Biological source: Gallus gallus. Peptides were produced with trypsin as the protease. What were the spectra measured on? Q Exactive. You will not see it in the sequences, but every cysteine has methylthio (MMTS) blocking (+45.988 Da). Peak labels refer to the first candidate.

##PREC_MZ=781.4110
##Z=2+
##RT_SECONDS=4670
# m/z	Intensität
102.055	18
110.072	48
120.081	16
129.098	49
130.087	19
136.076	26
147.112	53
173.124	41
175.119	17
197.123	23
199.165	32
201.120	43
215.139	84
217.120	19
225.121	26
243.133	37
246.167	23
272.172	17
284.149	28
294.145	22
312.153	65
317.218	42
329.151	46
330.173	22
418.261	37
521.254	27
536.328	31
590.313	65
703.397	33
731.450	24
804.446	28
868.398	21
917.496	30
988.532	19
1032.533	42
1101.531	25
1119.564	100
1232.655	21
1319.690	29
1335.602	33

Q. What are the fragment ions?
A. 147.11 is y(1)+ +K, 317.22 is y(3)+ +AV, 418.26 is y(4)+ +T, 590.31 is y(6)+ +GD, 703.40 is y(7)+ +L, 804.45 is y(8)+ +T, 1032.53 is y(10)+ +NN, 1119.56 is y(11)+ +S, 1232.66 is y(12)+ +L, 1319.69 is y(13)+ +S, 243.13 is b(2)+ +EL, 130.09 is y(1)-NH3+, 225.12 is b(2)-H2O+, 312.15 is b(3)-H2O+, 102.06 is a(1)+, 215.14 is a(2)+

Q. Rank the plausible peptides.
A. ELSLSNNTLGDTAVK (strong)

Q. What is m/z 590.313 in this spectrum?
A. m/z 590.313 represents y(6)+, namely the last 6 residues (GDTAVK), charge 1+.